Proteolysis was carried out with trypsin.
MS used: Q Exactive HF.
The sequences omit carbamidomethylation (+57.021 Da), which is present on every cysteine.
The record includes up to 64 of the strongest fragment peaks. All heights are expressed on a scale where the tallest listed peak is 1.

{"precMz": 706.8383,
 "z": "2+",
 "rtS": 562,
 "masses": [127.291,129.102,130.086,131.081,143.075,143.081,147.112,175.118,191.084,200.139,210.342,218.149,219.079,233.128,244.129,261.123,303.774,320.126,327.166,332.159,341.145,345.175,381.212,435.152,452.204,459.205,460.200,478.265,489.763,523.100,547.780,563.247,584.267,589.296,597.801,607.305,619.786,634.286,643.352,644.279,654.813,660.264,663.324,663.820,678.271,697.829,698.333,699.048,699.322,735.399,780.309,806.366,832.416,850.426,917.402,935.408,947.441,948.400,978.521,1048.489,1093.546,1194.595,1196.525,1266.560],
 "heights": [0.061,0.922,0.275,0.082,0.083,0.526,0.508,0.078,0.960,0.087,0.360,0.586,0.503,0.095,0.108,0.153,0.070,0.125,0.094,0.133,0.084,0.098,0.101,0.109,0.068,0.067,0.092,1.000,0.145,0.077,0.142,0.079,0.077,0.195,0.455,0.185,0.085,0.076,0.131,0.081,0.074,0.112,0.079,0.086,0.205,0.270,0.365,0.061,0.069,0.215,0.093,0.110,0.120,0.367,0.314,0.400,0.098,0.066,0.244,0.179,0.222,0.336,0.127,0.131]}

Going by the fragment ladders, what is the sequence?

The precursor is at m/z 706.8383, its charge is 2+, and its neutral mass is 1411.662 Da.

y fragments, read from the C-terminus, starting with one water and one proton (19.018):
y1 147.112: +128.094 = K
y2 218.149: +71.037 = A
y3 381.212: +163.063 = Y
y4 478.265: +97.053 = P
y5 607.305: +129.040 = E
y6 735.399: +128.094 = K
y7 850.426: +115.027 = D
y8 978.521: +128.095 = K
y9 1093.546: +115.025 = D
y10 1194.595: +101.049 = T
Taking the last y ion from MH+ leaves 218.07 = a gap, perhaps A + M(+15.99), or M + S

Start at 1.007 (a proton) and follow the b series from the N-terminus:
b2 219.079: +218.072 = a gap, perhaps A + M(+15.99), or M + S
b3 320.126: +101.047 = T
b4 435.152: +115.026 = D
b5 563.247: +128.095 = K
b6 678.271: +115.024 = D
b7 806.366: +128.095 = K
b8 935.408: +129.042 = E
b? 1266.560: +331.152 = a stretch of undetermined residues
From the final b ion to the full peptide (MH+, water subtracted): 128.10 = K

Together the steps give {218.072}TDKDKEPYAK, with each open stretch written as its mass.

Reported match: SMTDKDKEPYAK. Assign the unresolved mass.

218.072 Da is SM, whose residues add up to 218.073.
Peptide mass: 1411.665 Da (calculated).

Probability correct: 0.99
Fragment matches:
478.265: y4
191.084: a2
129.102: y1-H2O
218.149: y2
147.112: y1
219.079: b2
597.801: y10²⁺
935.408: b8
850.426: y7
698.333: p-H2O²⁺+i
1194.595: y10
917.402: b8-H2O
130.086: y1-NH3
697.829: p-H2O²⁺
978.521: y8
1093.546: y9
735.399: y6
678.271: b6
589.296: y5-H2O
607.305: y5
261.123: PY internal
489.763: y8²⁺
332.159: PYA internal
1266.560: b11
320.126: b3
832.416: y7-H2O
660.264: b6-H2O
806.366: b7
435.152: b4
244.129: DK internal
381.212: y3
345.175: TDK internal
233.128: PY-CO internal
327.166: TDK-H2O internal
460.200: TDKD internal
200.139: y2-H2O
663.820: y11²⁺+i
563.247: b5
663.324: y11²⁺
654.813: y11-NH3²⁺
459.205: b8-H2O²⁺